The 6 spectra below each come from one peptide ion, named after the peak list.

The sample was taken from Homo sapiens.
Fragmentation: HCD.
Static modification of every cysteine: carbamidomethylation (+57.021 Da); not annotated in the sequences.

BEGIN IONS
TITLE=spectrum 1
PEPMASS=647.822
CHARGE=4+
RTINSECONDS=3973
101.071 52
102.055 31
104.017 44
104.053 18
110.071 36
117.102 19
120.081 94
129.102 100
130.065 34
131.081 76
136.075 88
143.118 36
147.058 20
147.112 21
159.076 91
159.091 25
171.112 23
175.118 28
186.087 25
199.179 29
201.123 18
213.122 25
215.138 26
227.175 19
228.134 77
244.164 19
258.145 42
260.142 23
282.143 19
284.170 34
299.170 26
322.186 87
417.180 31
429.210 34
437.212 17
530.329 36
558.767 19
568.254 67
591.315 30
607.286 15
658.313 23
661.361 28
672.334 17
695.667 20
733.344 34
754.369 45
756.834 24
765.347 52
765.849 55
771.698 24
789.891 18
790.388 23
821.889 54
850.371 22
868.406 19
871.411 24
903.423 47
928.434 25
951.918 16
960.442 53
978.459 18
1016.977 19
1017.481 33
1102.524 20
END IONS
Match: SAVQGLLNYINNWHKQDTSM[Oxidation]RP 90%
Chemical formula: C112H174N34O35S
Calculated mass: 2587.2602 Da
Marked peaks: 101.071 = immonium Q; 104.053 = immonium M; 110.071 = immonium H; 131.081 = a(2); 136.075 = immonium Y; 159.076 = b(2); 159.091 = immonium W; 258.145 = b(3); 299.170 = internal AVQ; 417.180 = y(7)-NH3 2+; 607.286 = y(5); 658.313 = y(6)-CH4SO; 733.344 = y(12)-CH4SO 2+; 756.834 = y(12)-NH3 2+; 765.347 = y(12) 2+; 765.849 = y(12) 2+ isotope; 789.891 = y(13)-CH4SO 2+; 790.388 = y(13)-CH4SO 2+ isotope; 821.889 = y(13) 2+; 850.371 = y(7); 903.423 = y(14) 2+; 960.442 = y(15) 2+; 978.459 = y(8); 1016.977 = y(16) 2+; 1017.481 = y(16) 2+ isotope

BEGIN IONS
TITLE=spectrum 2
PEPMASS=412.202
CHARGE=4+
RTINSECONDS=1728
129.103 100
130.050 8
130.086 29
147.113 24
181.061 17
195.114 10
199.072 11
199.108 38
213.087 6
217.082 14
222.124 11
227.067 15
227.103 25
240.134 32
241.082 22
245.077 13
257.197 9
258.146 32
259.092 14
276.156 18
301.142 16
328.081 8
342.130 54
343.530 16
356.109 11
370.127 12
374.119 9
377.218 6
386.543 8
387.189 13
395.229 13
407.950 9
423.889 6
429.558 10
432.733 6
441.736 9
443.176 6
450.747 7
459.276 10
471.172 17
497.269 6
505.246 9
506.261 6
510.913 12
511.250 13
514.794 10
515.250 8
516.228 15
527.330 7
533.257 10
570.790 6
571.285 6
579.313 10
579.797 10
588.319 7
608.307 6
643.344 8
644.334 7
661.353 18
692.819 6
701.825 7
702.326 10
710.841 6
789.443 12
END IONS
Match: PEDEEEKKKQEEK 99%
Chemical formula: C68H112N18O29
Calculated mass: 1644.7843 Da
Marked peaks: 129.103 = y(1)-H2O; 130.086 = y(1)-NH3; 147.113 = y(1); 199.108 = a(2); 217.082 = internal ED-CO; 227.067 = internal ED-H2O; 227.103 = b(2); 241.082 = internal EE-H2O; 245.077 = internal ED; 257.197 = internal KK; 258.146 = y(2)-H2O; 259.092 = internal EE; 276.156 = y(2); 342.130 = b(3); 356.109 = internal EDE-H2O; 374.119 = internal EDE; 387.189 = y(3)-H2O; 395.229 = y(6) 2+; 407.950 = precursor-NH3 4+; 443.176 = a(4); 459.276 = y(7) 2+; 471.172 = b(4); 514.794 = y(8)-H2O 2+; 515.250 = y(4)-H2O; 516.228 = y(4)-NH3; 533.257 = y(4); 579.313 = y(9)-H2O 2+; 588.319 = y(9) 2+; 643.344 = y(5)-H2O; 661.353 = y(5); 789.443 = y(6)

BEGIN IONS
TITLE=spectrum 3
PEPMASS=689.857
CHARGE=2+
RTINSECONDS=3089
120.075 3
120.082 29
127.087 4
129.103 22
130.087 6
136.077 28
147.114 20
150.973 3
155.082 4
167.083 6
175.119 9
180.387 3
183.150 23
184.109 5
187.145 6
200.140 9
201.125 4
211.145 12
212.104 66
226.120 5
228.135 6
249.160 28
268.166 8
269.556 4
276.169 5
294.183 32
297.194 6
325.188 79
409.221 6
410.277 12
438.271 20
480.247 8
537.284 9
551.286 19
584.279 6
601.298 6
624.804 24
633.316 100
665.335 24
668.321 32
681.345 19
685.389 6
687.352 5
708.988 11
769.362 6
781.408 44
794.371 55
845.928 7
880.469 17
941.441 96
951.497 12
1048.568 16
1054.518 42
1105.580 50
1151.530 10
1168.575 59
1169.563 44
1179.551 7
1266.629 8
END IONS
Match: LPNLFENAGEFK 99%
Chemical formula: C64H95N15O19
Calculated mass: 1377.6929 Da
Marked peaks: 120.082 = immonium F; 129.103 = y(1)-H2O; 130.087 = y(1)-NH3; 147.114 = y(1); 183.150 = a(2); 184.109 = internal PN-CO; 200.140 = internal NL-CO; 211.145 = b(2); 212.104 = internal PN; 228.135 = internal NL; 294.183 = y(2); 297.194 = a(3); 325.188 = b(3); 410.277 = a(4); 438.271 = b(4); 480.247 = y(4); 551.286 = y(5); 601.298 = internal PNLFE; 624.804 = y(11)-NH3 2+; 633.316 = y(11) 2+; 665.335 = y(6); 681.345 = precursor-NH3 2+; 794.371 = y(7); 941.441 = y(8); 1054.518 = y(9); 1151.530 = y(10)-NH3; 1168.575 = y(10)

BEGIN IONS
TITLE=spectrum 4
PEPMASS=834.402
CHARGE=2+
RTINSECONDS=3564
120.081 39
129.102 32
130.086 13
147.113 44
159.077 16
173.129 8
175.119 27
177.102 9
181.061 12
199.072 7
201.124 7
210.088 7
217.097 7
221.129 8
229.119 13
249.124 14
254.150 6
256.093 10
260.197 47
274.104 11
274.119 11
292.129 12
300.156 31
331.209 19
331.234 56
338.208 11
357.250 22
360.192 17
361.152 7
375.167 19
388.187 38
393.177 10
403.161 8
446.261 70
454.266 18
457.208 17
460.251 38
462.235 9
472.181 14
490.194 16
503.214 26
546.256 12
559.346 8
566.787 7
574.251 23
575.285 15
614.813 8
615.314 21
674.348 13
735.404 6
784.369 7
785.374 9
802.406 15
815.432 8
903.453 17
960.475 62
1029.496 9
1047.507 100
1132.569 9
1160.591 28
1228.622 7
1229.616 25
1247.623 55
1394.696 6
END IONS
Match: Q[Deamidated]SGFSLSGTQVDEGVR 99%
Chemical formula: C69H110N20O28
Calculated mass: 1666.7798 Da
Marked peaks: 120.081 = immonium F; 159.077 = internal GT; 173.129 = internal SL-CO; 175.119 = y(1); 199.072 = b(2)-H2O; 201.124 = internal SL; 256.093 = b(3)-H2O; 274.104 = b(3); 274.119 = internal SGF-H2O; 292.129 = internal SGF; 331.209 = y(3); 403.161 = b(4)-H2O; 460.251 = y(4); 490.194 = b(5)-H2O; 575.285 = y(5); 615.314 = y(12)-H2O 2+; 674.348 = y(6); 785.374 = y(7)-NH3; 802.406 = y(7); 903.453 = y(8); 960.475 = y(9); 1029.496 = y(10)-H2O; 1047.507 = y(10); 1160.591 = y(11); 1229.616 = y(12)-H2O; 1247.623 = y(12); 1394.696 = y(13)

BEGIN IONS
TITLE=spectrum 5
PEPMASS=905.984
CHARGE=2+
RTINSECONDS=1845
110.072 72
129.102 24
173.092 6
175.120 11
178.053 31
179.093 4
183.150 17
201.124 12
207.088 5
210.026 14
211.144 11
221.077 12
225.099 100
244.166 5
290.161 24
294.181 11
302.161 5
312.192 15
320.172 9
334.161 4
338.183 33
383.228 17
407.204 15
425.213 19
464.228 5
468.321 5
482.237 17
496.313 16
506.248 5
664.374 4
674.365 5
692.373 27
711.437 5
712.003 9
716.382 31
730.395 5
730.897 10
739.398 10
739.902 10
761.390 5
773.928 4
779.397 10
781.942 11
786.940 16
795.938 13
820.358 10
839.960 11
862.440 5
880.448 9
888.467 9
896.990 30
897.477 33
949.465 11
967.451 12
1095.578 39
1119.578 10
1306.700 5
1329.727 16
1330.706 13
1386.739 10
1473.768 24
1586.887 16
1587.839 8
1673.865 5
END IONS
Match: HSISGPISTSKPLTALSD 99%
Chemical formula: C78H131N21O28
Calculated mass: 1809.9472 Da
Marked peaks: 110.072 = immonium H; 173.092 = internal TA; 183.150 = internal PI-CO; 201.124 = internal SI; 207.088 = b(2)-H2O; 211.144 = internal PI; 221.077 = y(2); 225.099 = b(2); 294.181 = internal PLT-H2O; 312.192 = internal PLT; 320.172 = b(3)-H2O; 334.161 = y(3); 338.183 = b(3); 383.228 = internal PLTA; 407.204 = b(4)-H2O; 425.213 = b(4); 464.228 = b(5)-H2O; 482.237 = b(5); 496.313 = internal PLTAL; 506.248 = y(5); 664.374 = a(7); 674.365 = b(7)-H2O; 692.373 = b(7); 716.382 = y(7); 730.395 = b(15)-H2O 2+; 730.897 = b(15)-NH3 2+; 739.398 = b(15) 2+; 739.902 = b(15) 2+ isotope; 761.390 = b(8)-H2O; 779.397 = b(8); 786.940 = b(16)-H2O 2+; 795.938 = b(16) 2+; 862.440 = b(9)-H2O; 880.448 = b(9); 896.990 = precursor-H2O 2+; 897.477 = precursor-NH3 2+; 949.465 = b(10)-H2O; 1095.578 = b(11); 1119.578 = y(11); 1329.727 = y(13); 1386.739 = y(14); 1473.768 = y(15); 1586.887 = y(16); 1673.865 = y(17)

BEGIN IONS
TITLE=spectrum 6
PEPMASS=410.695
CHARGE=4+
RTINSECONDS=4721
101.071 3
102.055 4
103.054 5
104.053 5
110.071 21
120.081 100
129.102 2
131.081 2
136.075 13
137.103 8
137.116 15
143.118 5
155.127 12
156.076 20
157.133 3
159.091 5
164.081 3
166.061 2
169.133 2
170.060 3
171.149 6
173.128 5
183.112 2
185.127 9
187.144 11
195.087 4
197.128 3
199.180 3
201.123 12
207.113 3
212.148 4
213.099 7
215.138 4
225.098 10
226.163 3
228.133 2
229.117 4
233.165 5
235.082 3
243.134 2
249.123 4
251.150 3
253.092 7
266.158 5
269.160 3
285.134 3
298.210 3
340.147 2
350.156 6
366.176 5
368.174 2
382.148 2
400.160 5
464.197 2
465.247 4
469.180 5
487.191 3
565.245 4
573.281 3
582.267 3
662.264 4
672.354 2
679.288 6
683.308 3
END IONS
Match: FN[Deamidated]HFSLTLNTNHGH 98%
Chemical formula: C73H102N22O22
Calculated mass: 1638.7539 Da
Marked peaks: 110.071 = immonium H; 120.081 = immonium F; 156.076 = y(1); 173.128 = internal SL-CO; 183.112 = internal SL-H2O; 187.144 = internal LT-CO; 195.087 = y(2)-H2O; 197.128 = internal LT-H2O; 201.123 = internal SL; 213.099 = y(2); 215.138 = internal LT; 225.098 = internal N[Deamidated]H-CO; 228.133 = internal LN; 253.092 = internal N[Deamidated]H; 285.134 = internal HF; 340.147 = y(6) 2+; 350.156 = y(3); 382.148 = b(3)-H2O; 400.160 = b(3); 464.197 = y(4); 487.191 = internal N[Deamidated]HFS; 565.245 = y(5); 662.264 = y(6)-NH3; 679.288 = y(6)